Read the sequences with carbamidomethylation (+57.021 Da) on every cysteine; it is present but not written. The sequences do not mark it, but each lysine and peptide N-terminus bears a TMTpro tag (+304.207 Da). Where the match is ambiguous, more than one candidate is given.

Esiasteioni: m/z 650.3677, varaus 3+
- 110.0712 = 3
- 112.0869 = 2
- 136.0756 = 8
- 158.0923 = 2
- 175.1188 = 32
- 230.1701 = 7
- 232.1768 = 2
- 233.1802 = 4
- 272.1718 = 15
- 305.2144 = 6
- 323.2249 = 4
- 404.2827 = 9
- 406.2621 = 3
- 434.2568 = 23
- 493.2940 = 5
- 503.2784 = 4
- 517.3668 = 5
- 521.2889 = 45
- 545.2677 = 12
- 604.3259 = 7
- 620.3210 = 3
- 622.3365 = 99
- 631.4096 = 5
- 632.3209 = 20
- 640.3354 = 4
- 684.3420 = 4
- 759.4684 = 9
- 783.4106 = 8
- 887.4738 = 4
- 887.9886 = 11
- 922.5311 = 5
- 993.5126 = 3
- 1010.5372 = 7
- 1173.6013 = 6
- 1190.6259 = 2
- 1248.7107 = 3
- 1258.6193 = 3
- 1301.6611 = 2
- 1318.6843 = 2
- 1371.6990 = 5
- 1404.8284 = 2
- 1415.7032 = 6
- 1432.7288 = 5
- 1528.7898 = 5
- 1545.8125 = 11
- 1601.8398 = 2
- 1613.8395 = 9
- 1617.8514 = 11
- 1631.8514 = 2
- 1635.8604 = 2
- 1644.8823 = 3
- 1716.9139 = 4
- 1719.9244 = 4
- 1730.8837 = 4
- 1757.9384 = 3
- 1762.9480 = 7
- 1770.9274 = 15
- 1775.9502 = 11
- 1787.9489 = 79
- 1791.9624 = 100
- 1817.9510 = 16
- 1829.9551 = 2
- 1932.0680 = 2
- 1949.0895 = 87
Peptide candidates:
1) VINQYQVVRPSADR - 0.99
Formula: C79[13C]7H142N24[15N]2O25 | Calculated mass: 1948.0815 Da | Mass error: -0.1 ppm | Share of listed intensity explained: 32% | Bond coverage: 7 of 13 | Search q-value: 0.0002 | Neutral mass: 1948.081 Da
Fragment matches: y1 at 175.12 | y5 at 545.27 | y10 at 1190.63 | y11 at 1318.68 | y12 at 1432.73 | y13 at 1545.81 | b1 at 404.28 | b2 at 517.37 | b3 at 631.41 | b4 at 759.47 | b5 at 922.53 | b9 at 1404.83 | b13++ at 887.99 | y1-NH3 at 158.09 | y6-NH3 at 684.34 | y7-NH3 at 783.41 | y9-NH3 at 1010.54 | y10-NH3 at 1173.60 | y11-NH3 at 1301.66 | y12-NH3 at 1415.70 | y13-NH3 at 1528.79 | b13-NH3 at 1757.94 | p at 1949.09 | R-NH3 immonium at 112.09 | Y immonium at 136.08 | intact tag at 305.21

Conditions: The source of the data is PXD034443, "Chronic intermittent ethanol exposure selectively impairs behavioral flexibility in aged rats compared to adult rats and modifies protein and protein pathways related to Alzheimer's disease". Derived from Rattus norvegicus. The sample: material: hippocampus; time: aged (70 weeks old at start); tmt mix: ethanol gavage and water gavage rats; fraction: 7. The protease used was trypsin. MS instrument: Q Exactive HF.